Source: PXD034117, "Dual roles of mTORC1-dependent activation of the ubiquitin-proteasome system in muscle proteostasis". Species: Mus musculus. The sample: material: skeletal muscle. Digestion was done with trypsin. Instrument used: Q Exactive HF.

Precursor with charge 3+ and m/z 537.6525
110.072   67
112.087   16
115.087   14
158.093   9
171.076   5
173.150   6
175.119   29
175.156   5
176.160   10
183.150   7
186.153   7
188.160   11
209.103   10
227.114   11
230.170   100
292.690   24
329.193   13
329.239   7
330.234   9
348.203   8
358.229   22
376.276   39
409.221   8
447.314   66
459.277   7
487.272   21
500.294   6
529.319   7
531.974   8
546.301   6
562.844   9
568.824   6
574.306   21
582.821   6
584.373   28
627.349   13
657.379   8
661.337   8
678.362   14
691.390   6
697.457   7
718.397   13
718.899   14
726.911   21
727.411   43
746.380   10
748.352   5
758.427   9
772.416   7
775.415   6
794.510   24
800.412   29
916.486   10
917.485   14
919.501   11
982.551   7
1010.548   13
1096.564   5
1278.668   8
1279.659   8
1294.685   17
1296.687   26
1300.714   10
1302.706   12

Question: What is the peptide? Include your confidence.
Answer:
* [TMT6plex]-QESSRPLHAK[TMT6plex]	99%

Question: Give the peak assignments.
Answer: 110.072: imm. H | 112.087: imm. R-17 | 209.103: HA internal | 230.170: cleaved tag | 292.690: y3^2 | 330.234: a1 | 348.203: PLH internal | 358.229: b1 | 376.276: y1 | 409.221: b5^2 | 447.314: y2 | 459.277: a2 | 487.272: b2 | 531.974: prec-17^3 | 562.844: y8^2 | 574.306: b3 | 582.821: b8^2 | 584.373: y3 | 661.337: b4 | 697.457: y4 | 794.510: y5 | 800.412: b5-17 | 1010.548: b7-17